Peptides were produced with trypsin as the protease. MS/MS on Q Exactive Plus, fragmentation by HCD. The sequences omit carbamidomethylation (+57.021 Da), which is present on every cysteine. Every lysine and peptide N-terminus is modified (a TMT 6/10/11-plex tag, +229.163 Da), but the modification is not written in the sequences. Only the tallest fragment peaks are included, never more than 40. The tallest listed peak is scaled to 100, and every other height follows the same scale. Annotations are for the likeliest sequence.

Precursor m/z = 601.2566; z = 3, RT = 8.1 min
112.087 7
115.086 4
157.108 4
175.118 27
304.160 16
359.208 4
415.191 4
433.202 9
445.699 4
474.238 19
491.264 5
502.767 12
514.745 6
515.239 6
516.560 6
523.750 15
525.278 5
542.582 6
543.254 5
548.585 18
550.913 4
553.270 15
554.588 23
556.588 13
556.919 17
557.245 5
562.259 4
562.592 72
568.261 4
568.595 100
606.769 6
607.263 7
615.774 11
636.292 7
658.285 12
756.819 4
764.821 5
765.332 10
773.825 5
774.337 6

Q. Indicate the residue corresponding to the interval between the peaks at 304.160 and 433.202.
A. The spacing comes out at 129.042. That corresponds to glutamate (E), residue mass 129.043.

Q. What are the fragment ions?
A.
* 112.09 = imm(R-NH3)
* 157.11 = y1-H2O
* 175.12 = y1
* 304.16 = y2
* 359.21 = b1
* 415.19 = y3-H2O
* 433.20 = y3
* 445.70 = y7++
* 474.24 = b2
* 514.75 = y8-H2O++
* 515.24 = y8-NH3++
* 523.75 = y8++
* 543.25 = b3-H3PO4
* 568.60 = p-H3PO4+++
* 615.77 = y10-H3PO4++
* 636.29 = b9-H3PO4++
* 658.29 = b4-H3PO4
* 765.33 = b11-H3PO4++

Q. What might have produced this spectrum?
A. EDS[Phospho]DRGERDEER (prob. 0.99)

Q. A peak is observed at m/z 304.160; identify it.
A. m/z 304.160 is due to y2, that is, the last 2 residues (ER), charge 1+.

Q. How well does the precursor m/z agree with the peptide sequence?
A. Using the theoretical m/z of 601.2566, one obtains an error of +0.1 ppm.

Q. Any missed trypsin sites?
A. The peptide has 2, after R5 and R8.

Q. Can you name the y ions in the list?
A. y1, y2, y3, y7 and y8.